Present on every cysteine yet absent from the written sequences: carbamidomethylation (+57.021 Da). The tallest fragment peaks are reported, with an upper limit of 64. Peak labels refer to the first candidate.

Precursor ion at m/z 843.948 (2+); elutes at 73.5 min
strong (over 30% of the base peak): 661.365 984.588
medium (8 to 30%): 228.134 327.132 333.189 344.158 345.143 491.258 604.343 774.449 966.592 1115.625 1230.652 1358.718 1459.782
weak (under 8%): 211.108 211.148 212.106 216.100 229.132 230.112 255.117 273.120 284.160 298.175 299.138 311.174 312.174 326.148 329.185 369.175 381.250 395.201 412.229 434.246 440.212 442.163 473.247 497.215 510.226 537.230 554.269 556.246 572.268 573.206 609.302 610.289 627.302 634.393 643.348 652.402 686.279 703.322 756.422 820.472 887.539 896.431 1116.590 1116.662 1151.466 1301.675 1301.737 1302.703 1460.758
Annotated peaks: 333.189 -> y2+ +WK, 434.246 -> y3+ +T, 491.258 -> y4+ +G, 604.343 -> y5+ +L, 661.365 -> y6+ +G, 774.449 -> y7+ +L, 887.539 -> y8+ +I, 984.588 -> y9+ +P, 1115.625 -> y10+ +M, 1230.652 -> y11+ +D, 1301.675 -> y12+ +A, 1358.718 -> y13+ +G, 1459.782 -> y14+ +T, 228.134 -> b2+ +LN, 329.185 -> b3+ +T, 572.268 -> b6+ +GAD, 473.247 -> y4-H2O+, 643.348 -> y6-H2O+, 966.592 -> y9-H2O+, 211.108 -> b2-NH3+, 311.174 -> b3-H2O+, 369.175 -> b4-NH3+, 440.212 -> b5-NH3+, 686.279 -> b7-NH3+, 896.431 -> b9-NH3+, 230.112 -> int TGA, 273.120 -> int NTG, 344.158 -> int NTGA, 381.250 -> int PILG
What it could be:
- LNTGADMPILGLGTWK (prob. 0.99)
Mods: none
Formula: C76H123N19O22S
Intensity explained: 70%
Cleavages seen: 13 of 15
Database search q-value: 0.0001
Neutral mass: 1685.881 Da
Order not fixed by the main ion series: L1-N2, W15-K16

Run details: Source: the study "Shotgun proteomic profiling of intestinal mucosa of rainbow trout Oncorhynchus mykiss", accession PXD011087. The biological source of the sample is Oncorhynchus mykiss. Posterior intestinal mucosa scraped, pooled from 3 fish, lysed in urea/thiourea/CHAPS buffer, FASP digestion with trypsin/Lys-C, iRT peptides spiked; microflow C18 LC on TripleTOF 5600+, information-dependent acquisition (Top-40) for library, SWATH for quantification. Experimental condition: material: posterior intestinal mucosa; treatment: mock exposure (sterile tryptic soya broth); time: 3 days post exposure; extract: FASP tryptic digest. The digest was prepared with trypsin. What were the spectra measured on? TripleTOF 5600.